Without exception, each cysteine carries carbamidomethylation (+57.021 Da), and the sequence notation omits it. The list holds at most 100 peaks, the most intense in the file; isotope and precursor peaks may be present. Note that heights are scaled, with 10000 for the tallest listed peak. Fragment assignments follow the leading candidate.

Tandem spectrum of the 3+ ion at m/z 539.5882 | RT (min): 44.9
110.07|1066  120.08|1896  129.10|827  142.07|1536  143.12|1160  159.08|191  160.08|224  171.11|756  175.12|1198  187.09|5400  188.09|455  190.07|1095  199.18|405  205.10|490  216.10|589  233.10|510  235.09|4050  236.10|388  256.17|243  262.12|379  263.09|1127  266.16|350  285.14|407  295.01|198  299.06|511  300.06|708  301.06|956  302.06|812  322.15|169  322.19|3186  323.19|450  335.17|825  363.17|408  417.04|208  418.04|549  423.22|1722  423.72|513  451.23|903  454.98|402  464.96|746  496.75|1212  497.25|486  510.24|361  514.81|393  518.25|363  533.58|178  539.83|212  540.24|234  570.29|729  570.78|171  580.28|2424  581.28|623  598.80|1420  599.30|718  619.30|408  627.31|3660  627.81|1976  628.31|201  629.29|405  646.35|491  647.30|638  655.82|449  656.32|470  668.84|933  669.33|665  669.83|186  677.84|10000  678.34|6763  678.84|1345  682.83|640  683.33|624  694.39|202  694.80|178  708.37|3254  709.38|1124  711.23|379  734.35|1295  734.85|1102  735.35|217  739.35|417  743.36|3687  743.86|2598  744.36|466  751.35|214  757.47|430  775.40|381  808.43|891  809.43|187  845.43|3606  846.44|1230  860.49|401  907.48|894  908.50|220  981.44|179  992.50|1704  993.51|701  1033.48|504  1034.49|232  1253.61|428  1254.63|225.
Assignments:
175.12: y1 +R
322.19: y2 +F
451.23: y3 +E
580.28: y4 +E
708.37: y5 +K
845.43: y6 +H
423.22: y6++
992.50: y7 +F
496.75: y7++
570.29: y8++ +F
598.80: y9++ +G
1253.61: y10 +G
627.31: y10++
677.84: y11++ +T
743.36: y12++ +M
263.09: b2 +MM
668.84: y11-H2O++
734.35: y12-H2O++
510.24: b9-H2O++
235.09: a2
533.58: prec-H2O+++
159.08: internal TG
205.10: internal MT-CO
216.10: internal TGG
233.10: internal MT
262.12: internal GGF
266.16: internal HK
285.14: internal FH
363.17: internal TGGF
110.07: imm. H
120.08: imm. F
236.10: a2 isotope
323.19: y2 isotope
423.72: y6++ isotope
497.25: y7++ isotope
581.28: y4 isotope
599.30: y9++ isotope
627.81: y10++ isotope
628.31: y10++ 2nd isotope
669.33: y11-H2O++ isotope
678.34: y11++ isotope
678.84: y11++ 2nd isotope
709.38: y5 isotope
734.85: y12-H2O++ isotope
735.35: y12-H2O++ 2nd isotope
743.86: y12++ isotope
744.36: y12++ 2nd isotope
846.44: y6 isotope
Top hit: MMTGGFFHKEEFR
Reliability: 99%
Lower-ranked matches: none
PTMs: none; Precursor error: +9.4 ppm; Protein: 4-aminobutyrate aminotransferase, mitochondrial (ABAT, P80404); Residues: 359-371; Taxon: Homo sapiens; Precursor neutral mass: 1615.743 Da

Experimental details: Origin (species): Homo sapiens. The sample was digested using trypsin. MS2 fragmentation method: HCD.